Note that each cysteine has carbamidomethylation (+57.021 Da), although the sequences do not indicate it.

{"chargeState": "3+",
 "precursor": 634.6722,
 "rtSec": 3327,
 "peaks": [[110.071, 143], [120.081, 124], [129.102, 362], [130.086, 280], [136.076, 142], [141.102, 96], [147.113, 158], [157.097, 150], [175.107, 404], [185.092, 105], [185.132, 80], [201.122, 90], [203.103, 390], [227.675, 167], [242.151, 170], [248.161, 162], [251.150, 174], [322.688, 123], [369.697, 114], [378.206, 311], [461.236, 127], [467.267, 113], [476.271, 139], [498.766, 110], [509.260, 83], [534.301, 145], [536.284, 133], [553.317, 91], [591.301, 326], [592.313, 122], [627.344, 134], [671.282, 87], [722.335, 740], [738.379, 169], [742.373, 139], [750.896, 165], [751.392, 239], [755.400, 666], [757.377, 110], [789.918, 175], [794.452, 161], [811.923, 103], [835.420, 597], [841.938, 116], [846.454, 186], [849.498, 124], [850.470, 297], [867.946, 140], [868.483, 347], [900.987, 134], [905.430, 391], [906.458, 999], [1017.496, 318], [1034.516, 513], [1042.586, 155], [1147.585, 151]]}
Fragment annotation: [(129.102, "y1-H2O"), (130.086, "y1-NH3"), (147.113, "y1"), (175.107, "a2"), (185.092, "b2-H2O"), (201.122, "internal VT"), (203.103, "b2"), (242.151, "internal QI"), (248.161, "y2"), (369.697, "b7-NH3^2"), (378.206, "b7^2"), (476.271, "y4"), (534.301, "b10^2"), (591.301, "y5"), (627.344, "b6"), (722.335, "y6"), (738.379, "b7-NH3"), (742.373, "y13-NH3^2"), (750.896, "y13^2"), (751.392, "y13^2 iso1"), (755.400, "b7"), (835.420, "y7"), (841.938, "y15-NH3^2"), (850.470, "y15^2"), (868.483, "b8"), (900.987, "y16^2"), (906.458, "y8"), (1017.496, "y9-NH3"), (1034.516, "y9"), (1147.585, "y10")]
Call: TTAKPQQIQALMDEVTK
Confidence in the match: 0.99
Close rivals: none
PTMs: none
Chemical formula: C81H140N22O28S
Share of listed intensity explained: 71%
Bonds covered: 13 of 16
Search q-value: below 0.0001
Source protein: Methionine--tRNA ligase, cytoplasmic (MARS1, P56192)
Residues: 835-851
Organism: Homo sapiens
Residues the ladder does not order: A3-K4, P5-Q6, E14-V15

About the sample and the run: The origin of the sample is Homo sapiens. The sample: material: colon biopsy tissue; clinical group: severe ulcerative colitis; treatment: none (no infliximab history). Digest: trypsin. Spectra from Orbitrap Exploris 480, fragmentation method HCD.